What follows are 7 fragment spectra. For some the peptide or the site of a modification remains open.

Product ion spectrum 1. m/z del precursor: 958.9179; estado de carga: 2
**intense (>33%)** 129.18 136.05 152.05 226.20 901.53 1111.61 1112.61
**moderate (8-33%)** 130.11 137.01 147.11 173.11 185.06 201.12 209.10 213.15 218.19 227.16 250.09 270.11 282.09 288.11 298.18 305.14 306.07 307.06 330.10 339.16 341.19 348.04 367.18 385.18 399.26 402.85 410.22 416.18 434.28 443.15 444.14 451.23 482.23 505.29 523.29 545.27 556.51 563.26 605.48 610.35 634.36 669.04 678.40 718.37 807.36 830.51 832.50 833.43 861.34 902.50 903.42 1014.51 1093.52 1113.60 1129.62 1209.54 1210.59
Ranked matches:
1) SLS[+79.9663]DPKPLS[+79.9663]PTAEESAK [leaning]
2) S[+79.9663]LSDPKPLS[+79.9663]PTAEESAK [doubtful]
Fragment assignments (first sequence): y1-H2O (129.18); y1 (147.11); a2 (173.11); b2 (201.12); y2 (218.19); b3-H3PO4 (270.11); y3 (305.14); b4-H3PO4 (385.18); y4 (434.28); b5-H3PO4 (482.23); y5-H2O (545.27); y5 (563.26); y11^2 (605.48); b6-H3PO4 (610.35); y6 (634.36); y8 (832.50); y8+i (833.43); y9-H3PO4 (901.53); y9-H3PO4+i (902.50); y10-H3PO4 (1014.51); y11-H3PO4 (1111.61); y11 (1209.54); y11+i (1210.59)

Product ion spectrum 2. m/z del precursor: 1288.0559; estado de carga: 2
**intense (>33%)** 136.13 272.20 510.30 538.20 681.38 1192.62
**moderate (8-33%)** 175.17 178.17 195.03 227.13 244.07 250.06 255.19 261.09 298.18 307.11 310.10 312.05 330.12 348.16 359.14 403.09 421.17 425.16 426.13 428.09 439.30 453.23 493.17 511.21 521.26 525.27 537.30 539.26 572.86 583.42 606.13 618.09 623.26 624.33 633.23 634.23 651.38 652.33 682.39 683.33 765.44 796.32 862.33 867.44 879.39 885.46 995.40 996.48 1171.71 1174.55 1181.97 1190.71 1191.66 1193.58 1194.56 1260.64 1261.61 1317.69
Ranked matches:
1) LDDGHLNNS[+79.9663]LGS[+79.9663]PVQADVYFPR picked at isotope +1 [confident]
Calculated mass: 2573.0989 Da | Share of listed intensity explained: 44%
Fragment assignments: imm. Y (136.13); y1 (175.17); y2-NH3 (255.19); y2 (272.20); a5 (510.30); b5 (538.20); b5+i (539.26); a6 (623.26); b6-H2O (633.23); b6 (651.38); b6+i (652.33); y5 (681.38); b7 (765.44); y6 (796.32); b8-NH3 (862.33); y7 (867.44); b8 (879.39); y8 (995.40); y10 (1191.66); y11-H3PO4 (1260.64); y12-H3PO4 (1317.69)

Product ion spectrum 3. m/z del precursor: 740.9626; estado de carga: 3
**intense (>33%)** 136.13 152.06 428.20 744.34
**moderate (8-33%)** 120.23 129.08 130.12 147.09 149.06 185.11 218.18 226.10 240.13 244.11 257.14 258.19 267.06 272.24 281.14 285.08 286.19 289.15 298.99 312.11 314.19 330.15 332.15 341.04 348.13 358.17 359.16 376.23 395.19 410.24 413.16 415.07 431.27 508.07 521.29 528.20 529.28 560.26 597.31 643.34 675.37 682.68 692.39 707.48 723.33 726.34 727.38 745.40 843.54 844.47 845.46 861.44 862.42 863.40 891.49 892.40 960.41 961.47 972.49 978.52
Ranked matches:
1) HFQDSEFSSS[+79.9663]QGEDENVAK [tentative]
2) HFQDSEFSS[+79.9663]SQGEDENVAK [tentative]
3) HFQDSEFS[+79.9663]SSQGEDENVAK [doubtful]
Fragment assignments (first sequence): imm. F (120.23); y1-H2O (129.08); y1 (147.09); y2 (218.18); a2 (257.14); b2 (285.08); b3-H2O (395.19); b3 (413.16); y4 (431.27); b4 (528.20); y5 (560.26); b5-H2O (597.31); y6 (675.37); b6-H2O (726.34); b6-H2O+i (727.38); b6 (744.34); b6+i (745.40); y8 (861.44); y8+i (862.42); a7 (863.40); y9-NH3 (972.49)

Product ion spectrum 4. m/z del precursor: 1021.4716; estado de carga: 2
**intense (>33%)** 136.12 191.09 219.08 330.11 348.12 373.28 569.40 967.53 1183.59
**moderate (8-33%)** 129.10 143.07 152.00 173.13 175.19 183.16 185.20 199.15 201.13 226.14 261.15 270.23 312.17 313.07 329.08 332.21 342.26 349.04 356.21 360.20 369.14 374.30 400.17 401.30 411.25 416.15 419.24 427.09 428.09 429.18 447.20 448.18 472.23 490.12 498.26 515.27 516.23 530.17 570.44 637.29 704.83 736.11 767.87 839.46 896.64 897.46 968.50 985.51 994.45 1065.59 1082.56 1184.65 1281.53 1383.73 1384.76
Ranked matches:
1) SMEVLSITDAGSGGS[+79.9663]PVPTR picked at isotope +1 [fairly confident]
Calculated mass: 2039.9235 Da | Share of listed intensity explained: 57%
Fragment assignments: y1 (175.19); a2 (191.09); b2-H2O (201.13); b2 (219.08); b3-H2O (330.11); b3 (348.12); y3-NH3 (356.21); y3 (373.28); y3+i (374.30); a4 (419.24); b4 (447.20); b4+i (448.18); y4 (472.23); y5 (569.40); y5+i (570.44); y9-H3PO4 (839.46); y11-H3PO4 (967.53); y11-H3PO4+i (968.50); y10 (994.45); y11 (1065.59); y12-H3PO4 (1082.56); y13-H3PO4 (1183.59); y13-H3PO4+i (1184.65); y13 (1281.53); y15-H3PO4 (1383.73); y15-H3PO4+i (1384.76)

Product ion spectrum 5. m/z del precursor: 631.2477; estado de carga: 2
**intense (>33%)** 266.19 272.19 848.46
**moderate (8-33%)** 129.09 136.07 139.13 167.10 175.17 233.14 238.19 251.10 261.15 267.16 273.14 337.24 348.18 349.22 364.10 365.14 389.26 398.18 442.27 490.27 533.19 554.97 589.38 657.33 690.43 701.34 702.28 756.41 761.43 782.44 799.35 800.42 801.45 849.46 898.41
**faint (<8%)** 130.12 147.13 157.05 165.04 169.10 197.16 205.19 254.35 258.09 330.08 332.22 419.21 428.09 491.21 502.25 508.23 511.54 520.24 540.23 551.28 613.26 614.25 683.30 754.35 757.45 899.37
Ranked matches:
1) S[+79.9663]PVVSGDTS[+79.9663]PR [fairly confident]
2) S[+79.9663]PVVSGDT[+79.9663]SPR [doubtful]
Calculated mass: 1260.4789 Da | Precursor error: +1.6 ppm | Share of listed intensity explained: 37%
Fragment assignments (first sequence): y1-H2O (157.05); b2-H3PO4 (167.10); y1 (175.17); b3-H3PO4 (266.19); y2 (272.19); b3 (364.10); y4-H3PO4 (442.27); y4 (540.23); b6-H2O (589.38); y7-H3PO4 (701.34); y7-H3PO4+i (702.28); y7 (799.35); y8-H3PO4 (800.42); y8-H3PO4+i (801.45); y8 (898.41)

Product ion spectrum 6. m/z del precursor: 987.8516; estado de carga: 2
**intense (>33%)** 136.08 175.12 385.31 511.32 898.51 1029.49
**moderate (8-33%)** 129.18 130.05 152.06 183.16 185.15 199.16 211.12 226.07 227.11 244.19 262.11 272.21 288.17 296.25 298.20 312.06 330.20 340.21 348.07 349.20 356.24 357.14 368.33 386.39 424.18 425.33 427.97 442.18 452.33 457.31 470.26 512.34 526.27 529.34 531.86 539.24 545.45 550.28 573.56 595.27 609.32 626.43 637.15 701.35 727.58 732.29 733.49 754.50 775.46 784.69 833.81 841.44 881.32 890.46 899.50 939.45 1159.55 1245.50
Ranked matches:
1) LPSS[+79.9663]S[+79.9663]SEMGSQDGS[+79.9663]PLR [tentative]
2) LPS[+79.9663]SS[+79.9663]SEMGSQDGS[+79.9663]PLR [doubtful]
3) LPS[+79.9663]S[+79.9663]SSEMGSQDGS[+79.9663]PLR [doubtful]
4) LPSS[+79.9663]SS[+79.9663]EMGSQDGS[+79.9663]PLR [doubtful]
Fragment assignments (first sequence): y1 (175.12); a2 (183.16); b2 (211.12); y2 (288.17); b3 (298.20); y3-NH3 (368.33); y3 (385.31); y3+i (386.39); y8^2 (470.26); y5-H3PO4 (511.32); y5-H3PO4+i (512.34); y5 (609.32); y6-H3PO4 (626.43); y7-H3PO4 (754.50); y8-H3PO4 (841.44); b8-H3PO4 (881.32); y9-H3PO4 (898.51); y9-H3PO4+i (899.50); y8 (939.45); y10-H3PO4 (1029.49); y12-H3PO4 (1245.50)

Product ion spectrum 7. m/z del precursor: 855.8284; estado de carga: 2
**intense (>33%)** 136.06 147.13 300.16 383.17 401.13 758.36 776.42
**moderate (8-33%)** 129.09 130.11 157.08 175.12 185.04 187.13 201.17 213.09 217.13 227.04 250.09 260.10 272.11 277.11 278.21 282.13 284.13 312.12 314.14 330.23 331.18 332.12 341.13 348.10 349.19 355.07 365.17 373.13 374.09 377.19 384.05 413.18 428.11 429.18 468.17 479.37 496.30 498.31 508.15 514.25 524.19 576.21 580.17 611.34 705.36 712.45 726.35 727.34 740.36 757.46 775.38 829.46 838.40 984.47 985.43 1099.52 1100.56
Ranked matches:
1) S[+79.9663]DDTLDEEDSFVMK [fairly confident]
2) SDDT[+79.9663]LDEEDSFVMK [doubtful]
Calculated mass: 1709.6379 Da | Precursor error: +2.5 ppm | Share of listed intensity explained: 37%
Fragment assignments (first sequence): y1-H2O (129.09); y1 (147.13); b2-H3PO4 (185.04); y2-H2O (260.10); y2 (278.21); b3-H3PO4 (300.16); y3 (377.19); b4-H3PO4 (401.13); b5-H3PO4 (514.25); y4 (524.19); y5 (611.34); y6 (726.35); b6 (727.34); b7-H3PO4 (758.36); y7-NH3 or b7-H2O (838.40); y8 (984.47); y8+i (985.43); y9 (1099.52); y9+i (1100.56)

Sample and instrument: Sample from Mus musculus. The measurements were made on Orbitrap Fusion Lumos. The fragment scans are low resolution (about ±0.5 m/z).